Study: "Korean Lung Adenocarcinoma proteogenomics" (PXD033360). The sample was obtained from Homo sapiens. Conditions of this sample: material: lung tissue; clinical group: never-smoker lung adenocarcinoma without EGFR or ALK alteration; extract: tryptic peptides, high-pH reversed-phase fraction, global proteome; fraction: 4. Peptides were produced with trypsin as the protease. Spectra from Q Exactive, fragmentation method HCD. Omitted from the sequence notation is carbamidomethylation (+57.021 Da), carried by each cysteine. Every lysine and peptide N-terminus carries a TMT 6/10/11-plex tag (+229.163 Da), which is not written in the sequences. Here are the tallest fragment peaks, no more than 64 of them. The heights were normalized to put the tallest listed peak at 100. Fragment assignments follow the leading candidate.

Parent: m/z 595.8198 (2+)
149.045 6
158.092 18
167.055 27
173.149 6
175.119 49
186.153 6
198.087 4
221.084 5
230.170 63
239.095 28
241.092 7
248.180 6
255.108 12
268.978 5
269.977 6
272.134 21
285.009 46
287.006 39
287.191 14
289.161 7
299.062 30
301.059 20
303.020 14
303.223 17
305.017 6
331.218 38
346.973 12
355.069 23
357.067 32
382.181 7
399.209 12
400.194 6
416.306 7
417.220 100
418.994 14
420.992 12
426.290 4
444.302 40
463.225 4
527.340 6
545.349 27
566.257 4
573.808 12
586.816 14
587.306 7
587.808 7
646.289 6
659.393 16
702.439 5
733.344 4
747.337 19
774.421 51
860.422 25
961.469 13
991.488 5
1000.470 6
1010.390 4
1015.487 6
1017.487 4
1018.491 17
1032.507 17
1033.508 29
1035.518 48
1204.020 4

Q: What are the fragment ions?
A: y1+ +R (175.119), y2+ +N (289.161), y3+ +Q (417.220), y5+ +ND (646.289), y6+ +T (747.337), y7+ +I (860.422), b1+ +T (331.218), b2+ +I (444.302), b3+ +T (545.349), b4+ +N (659.393), b5+ +D (774.421), y1-NH3+ (158.092), y2-NH3+ (272.134), y3-H2O+ (399.209), y3-NH3+ (400.194), b2-H2O+ (426.290), b3-H2O+ (527.340), a1+ (303.223), a2+ (416.306), precursor-H2O++ (586.816), precursor-NH3++ (587.306), tag ion (230.170), precursor-NH3++ iso1 (587.808)

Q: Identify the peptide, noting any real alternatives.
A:
1. TITNDQNR (confident)

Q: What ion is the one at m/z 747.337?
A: That peak, m/z 747.337, is y6+: the last 6 residues (TNDQNR), charge 1+.

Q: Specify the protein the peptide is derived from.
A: Endoplasmic reticulum chaperone BiP (HSPA5, P11021), residues 525 to 532.

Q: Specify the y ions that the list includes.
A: y1, y2, y3, y5, y6 and y7.

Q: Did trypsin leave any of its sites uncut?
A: There are none.